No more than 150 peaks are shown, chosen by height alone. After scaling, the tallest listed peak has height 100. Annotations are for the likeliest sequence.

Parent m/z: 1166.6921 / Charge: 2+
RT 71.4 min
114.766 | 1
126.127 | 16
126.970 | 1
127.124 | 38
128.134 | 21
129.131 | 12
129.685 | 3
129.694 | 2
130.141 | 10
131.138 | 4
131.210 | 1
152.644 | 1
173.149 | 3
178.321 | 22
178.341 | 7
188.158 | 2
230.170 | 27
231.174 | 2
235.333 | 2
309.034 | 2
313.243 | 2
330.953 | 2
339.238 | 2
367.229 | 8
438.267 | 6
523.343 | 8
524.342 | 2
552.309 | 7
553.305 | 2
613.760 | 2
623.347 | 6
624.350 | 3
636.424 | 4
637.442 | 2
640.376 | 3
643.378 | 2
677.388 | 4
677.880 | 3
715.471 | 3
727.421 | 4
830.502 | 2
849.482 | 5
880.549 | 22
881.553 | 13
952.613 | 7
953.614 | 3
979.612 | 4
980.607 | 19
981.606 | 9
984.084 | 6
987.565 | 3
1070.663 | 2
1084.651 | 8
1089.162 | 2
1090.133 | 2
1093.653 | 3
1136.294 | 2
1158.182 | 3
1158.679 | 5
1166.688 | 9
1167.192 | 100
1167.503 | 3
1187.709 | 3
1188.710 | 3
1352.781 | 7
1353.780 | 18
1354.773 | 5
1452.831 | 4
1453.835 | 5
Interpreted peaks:
523.343  y2 +K(+229.16)F
636.424  y3 +L
880.549  y5 +PF
979.612  y6 +V
1352.781  y9 +PFE
367.229  b1 +(+229.16)-H
438.267  b2 +A
552.309  b3 +N
623.347  b4 +A
980.607  b5 +K(+229.16)
1353.780  b8 +PFE
677.388  b8++
1452.831  b9 +V
339.238  a1
952.613  a5
1158.182  parent-NH3++
1166.688  parent++
715.471  int. PFLK(+229.16)
230.170  tag ion
126.127  tag reporter
127.124  tag reporter
128.134  tag reporter
129.131  tag reporter
130.141  tag reporter
131.138  tag reporter
231.174  tag ion isotope
524.342  y2 isotope
624.350  b4 isotope
881.553  y5 isotope
953.614  a5 isotope
981.606  b5 isotope
1158.679  parent-NH3++ isotope
1354.773  b8 isotope
1453.835  b9 isotope
Suggested sequence: (+229.16)-HANAK(+229.16)PFEVPFLK(+229.16)F (99%)
Molecular formula: C105[13C]12H177N22[15N]3O24 | Calculated monoisotopic mass: 2331.3712 Da | Share of listed intensity explained: 60% | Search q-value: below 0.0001 | From protein: ADP-sugar pyrophosphatase (NUDT5, Q9UKK9) | Species: Homo sapiens | Measured neutral mass: 2331.370 Da

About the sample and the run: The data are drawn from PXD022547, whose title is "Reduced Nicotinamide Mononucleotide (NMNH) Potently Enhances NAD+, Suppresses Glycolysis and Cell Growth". organism=Homo sapiens. The proteins had been digested by trypsin. Fragmentation by HCD; spectra measured on Orbitrap Fusion Lumos.